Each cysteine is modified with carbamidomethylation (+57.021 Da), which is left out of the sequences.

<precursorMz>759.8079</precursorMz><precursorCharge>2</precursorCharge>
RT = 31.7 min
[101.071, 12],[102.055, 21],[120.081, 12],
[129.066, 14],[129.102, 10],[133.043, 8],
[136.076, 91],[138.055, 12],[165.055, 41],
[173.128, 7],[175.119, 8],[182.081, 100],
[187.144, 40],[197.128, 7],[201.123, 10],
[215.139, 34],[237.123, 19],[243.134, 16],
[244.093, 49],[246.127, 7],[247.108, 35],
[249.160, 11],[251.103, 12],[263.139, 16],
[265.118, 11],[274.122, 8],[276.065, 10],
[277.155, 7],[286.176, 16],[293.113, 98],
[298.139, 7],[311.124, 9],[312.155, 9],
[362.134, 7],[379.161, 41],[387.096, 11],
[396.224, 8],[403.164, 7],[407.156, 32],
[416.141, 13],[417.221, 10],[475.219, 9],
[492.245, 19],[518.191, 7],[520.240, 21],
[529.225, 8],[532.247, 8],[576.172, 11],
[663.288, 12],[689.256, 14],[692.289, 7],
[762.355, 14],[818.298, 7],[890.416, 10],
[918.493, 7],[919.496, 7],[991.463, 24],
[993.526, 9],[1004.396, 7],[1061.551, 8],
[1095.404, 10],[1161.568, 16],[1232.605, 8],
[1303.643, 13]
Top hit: GADYIGDQDCIEY
Est. probability: 0.99
Theoretical neutral mass: 1517.5980 Da; Error: +2.1 ppm; Explained intensity: 49%; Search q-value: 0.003; Taxon: Legionella pneumophila; Observed mass: 1517.601 Da
Peaks accounted for:
ion	m/z
y1 +Y	182.081
y2 +E	311.124
b2 +GA	129.066
b3 +D	244.093
b4 +Y	407.156
b5 +I	520.240
b7 +GD	692.289
b10 +QDC	1095.404
y2-H2O	293.113
a2	101.071
a4	379.161
a5	492.245
internal CIE	403.164
internal GDQD	416.141
internal DCIE	518.191
immonium E	102.055
immonium C(cam)	133.043
immonium Y	136.076

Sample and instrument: Material from Legionella pneumophila was analysed. The peptides come from proteins digested with trypsin. Instrument and fragmentation method: Q Exactive, HCD.